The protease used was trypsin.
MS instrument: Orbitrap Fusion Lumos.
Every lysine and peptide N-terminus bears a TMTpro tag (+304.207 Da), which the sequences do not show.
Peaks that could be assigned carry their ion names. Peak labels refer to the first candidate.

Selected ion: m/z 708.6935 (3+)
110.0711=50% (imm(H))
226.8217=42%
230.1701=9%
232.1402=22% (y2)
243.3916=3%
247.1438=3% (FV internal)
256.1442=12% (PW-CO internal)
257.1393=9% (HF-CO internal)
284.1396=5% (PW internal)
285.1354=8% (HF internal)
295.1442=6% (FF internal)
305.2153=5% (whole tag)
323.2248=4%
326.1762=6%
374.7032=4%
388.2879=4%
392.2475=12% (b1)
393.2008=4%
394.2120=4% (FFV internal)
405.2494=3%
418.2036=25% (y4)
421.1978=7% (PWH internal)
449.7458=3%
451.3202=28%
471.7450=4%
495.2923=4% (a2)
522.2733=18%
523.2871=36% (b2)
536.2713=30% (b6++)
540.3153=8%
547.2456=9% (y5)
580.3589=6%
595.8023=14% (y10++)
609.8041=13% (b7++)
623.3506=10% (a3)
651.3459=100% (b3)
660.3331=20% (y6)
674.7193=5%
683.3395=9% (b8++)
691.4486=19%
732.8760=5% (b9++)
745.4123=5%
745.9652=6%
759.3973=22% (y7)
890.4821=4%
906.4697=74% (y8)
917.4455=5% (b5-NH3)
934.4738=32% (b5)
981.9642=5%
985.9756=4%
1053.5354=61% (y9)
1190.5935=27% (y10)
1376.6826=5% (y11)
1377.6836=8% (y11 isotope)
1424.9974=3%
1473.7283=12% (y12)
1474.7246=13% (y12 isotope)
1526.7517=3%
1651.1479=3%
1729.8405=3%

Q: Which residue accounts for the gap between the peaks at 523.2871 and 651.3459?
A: Observed difference: 128.0588. Matching residue: glutamine (Q). Residue mass: 128.0586.

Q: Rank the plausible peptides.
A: SMQPWHFFVIEGEGR
Probability correct: 0.99

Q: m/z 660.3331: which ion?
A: m/z 660.3331 corresponds to y6, i.e. the last 6 residues (IEGEGR), charge 1+.

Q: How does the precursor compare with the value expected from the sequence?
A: m/z (calc) = 708.6934; error = +0.2 ppm.

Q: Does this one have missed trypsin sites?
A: Count: 0.

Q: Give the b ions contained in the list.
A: b1, b2, b3, b5, b6, b7, b8 and b9.